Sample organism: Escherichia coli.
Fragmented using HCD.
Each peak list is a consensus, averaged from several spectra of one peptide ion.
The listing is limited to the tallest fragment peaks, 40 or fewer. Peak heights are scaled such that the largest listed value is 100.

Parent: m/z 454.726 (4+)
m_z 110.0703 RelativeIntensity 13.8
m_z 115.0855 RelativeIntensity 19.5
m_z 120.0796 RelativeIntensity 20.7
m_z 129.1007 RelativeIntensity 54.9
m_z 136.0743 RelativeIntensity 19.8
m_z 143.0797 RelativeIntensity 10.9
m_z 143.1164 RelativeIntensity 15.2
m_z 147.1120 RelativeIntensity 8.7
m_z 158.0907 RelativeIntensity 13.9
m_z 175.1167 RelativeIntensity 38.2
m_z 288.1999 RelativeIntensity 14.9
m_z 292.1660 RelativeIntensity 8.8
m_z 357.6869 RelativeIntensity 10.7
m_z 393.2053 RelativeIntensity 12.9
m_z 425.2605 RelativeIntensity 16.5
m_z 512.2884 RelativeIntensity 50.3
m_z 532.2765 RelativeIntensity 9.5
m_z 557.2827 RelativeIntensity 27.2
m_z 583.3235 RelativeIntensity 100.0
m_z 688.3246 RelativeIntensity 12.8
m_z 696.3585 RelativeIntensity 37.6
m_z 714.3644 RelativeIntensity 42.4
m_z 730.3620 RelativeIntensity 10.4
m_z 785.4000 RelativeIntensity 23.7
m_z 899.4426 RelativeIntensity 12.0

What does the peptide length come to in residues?
Residues: 17.

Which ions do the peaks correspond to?
Imm-H = 110.0703, int(AA-CO) = 115.0855, int(AA) = 143.0797, y1-NH3 = 158.0907, y1 = 175.1167, y2 = 288.1999, y5^2 = 292.1660, y6^2 = 357.6869, y7^2 = 393.2053, y3 = 425.2605, y4 = 512.2884, b5 = 557.2827, y5 = 583.3235, y6-H2O = 696.3585, y6 = 714.3644, y7 = 785.4000, y8 = 899.4426

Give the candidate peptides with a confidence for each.
#1 LKAEDM(+15.99)AAANAMASHLR [confident, 98%]

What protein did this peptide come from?
Cysteine--tRNA ligase (cysS, P21888), residues 369 to 385.

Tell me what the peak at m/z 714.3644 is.
m/z 714.3644 is y6: the last 6 residues (MASHLR), charge 1+.

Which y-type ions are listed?
y1, y2, y3, y4, y5, y6, y7 and y8.

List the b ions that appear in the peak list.
b5.